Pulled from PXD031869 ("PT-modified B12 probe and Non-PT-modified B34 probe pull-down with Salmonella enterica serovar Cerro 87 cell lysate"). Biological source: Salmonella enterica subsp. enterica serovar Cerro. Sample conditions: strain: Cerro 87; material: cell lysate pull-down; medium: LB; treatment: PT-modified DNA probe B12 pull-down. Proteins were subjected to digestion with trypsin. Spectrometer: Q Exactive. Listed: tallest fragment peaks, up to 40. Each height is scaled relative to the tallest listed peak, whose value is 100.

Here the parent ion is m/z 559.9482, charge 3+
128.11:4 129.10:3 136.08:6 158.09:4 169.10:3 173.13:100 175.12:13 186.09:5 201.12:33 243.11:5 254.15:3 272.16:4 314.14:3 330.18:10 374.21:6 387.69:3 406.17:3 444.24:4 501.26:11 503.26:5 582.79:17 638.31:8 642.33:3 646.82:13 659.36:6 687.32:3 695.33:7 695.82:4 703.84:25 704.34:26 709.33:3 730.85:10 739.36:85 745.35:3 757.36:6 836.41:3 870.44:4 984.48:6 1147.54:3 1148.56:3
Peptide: SLANQYNIDREQAR
Posterior probability: 0.99
Calculated monoisotopic mass: 1676.8230 Da | Share of listed intensity explained: 94% | Bonds covered: 11 of 13 | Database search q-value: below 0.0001
Fragment ions: immonium Y at 136.08, y_1-NH3 at 158.09, a_2 at 173.13, y_1 at 175.12, int AN at 186.09, b_2 at 201.12, int NQ at 243.11, b_3-H2O at 254.15, b_3 at 272.16, int ANQ at 314.14, y_5^2 at 330.18, y_3 at 374.21, y_6^2 at 387.69, int NQY at 406.17, y_7^2 at 444.24, y_8^2 at 501.26, y_4 at 503.26, y_9^2 at 582.79, y_10-NH3^2 at 638.31, y_5-NH3 at 642.33, y_10^2 at 646.82, y_5 at 659.36, y_11-NH3^2 at 695.33, y_11^2 at 703.84, y_11^2+i at 704.34, y_12-NH3^2 at 730.85, y_12^2 at 739.36, y_6-NH3 at 757.36, y_7-NH3 at 870.44, y_8-NH3 at 984.48, y_9-NH3 at 1147.54